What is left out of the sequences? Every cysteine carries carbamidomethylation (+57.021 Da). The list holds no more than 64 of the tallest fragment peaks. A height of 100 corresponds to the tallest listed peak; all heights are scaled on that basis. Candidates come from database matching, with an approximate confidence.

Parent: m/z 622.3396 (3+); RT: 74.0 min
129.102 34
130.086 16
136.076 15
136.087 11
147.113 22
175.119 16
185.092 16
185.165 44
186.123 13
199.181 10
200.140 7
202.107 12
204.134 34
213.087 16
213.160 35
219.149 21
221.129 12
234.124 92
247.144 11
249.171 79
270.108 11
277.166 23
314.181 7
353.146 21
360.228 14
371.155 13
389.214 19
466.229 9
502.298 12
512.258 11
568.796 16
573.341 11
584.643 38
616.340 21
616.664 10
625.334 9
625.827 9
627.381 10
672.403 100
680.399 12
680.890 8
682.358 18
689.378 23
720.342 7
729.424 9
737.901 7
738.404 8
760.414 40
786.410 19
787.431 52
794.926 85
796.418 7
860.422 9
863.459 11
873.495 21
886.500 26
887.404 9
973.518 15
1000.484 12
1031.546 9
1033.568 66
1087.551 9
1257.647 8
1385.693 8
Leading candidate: (+26.02)-IHNDVDRFLINLGQGK 75%
Measured neutral mass: 1863.997 Da
Fragment assignments: 129.102 = y1-H2O; 130.086 = y1-NH3; 147.113 = y1; 186.123 = y2-H2O; 204.134 = y2; 249.171 = a2; 277.166 = b2; 314.181 = y3-H2O; 389.214 = y4; 502.298 = y5; 512.258 = b8²⁺; 568.796 = b9²⁺; 573.341 = y10²⁺; 616.340 = y6; 616.664 = p-NH3³⁺; 625.334 = b10²⁺; 682.358 = b11²⁺; 729.424 = y7; 737.901 = y13²⁺; 738.404 = y13²⁺ M+1; 786.410 = y14-NH3²⁺; 794.926 = y14²⁺; 863.459 = y15²⁺

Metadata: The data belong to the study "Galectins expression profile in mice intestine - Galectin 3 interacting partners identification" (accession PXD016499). Sampled organism(s): Mus musculus. Conditions of this sample: strain: C57BL/6; material: jejunum enterocytes. Enzyme used for proteolysis: trypsin. Frag. method: HCD.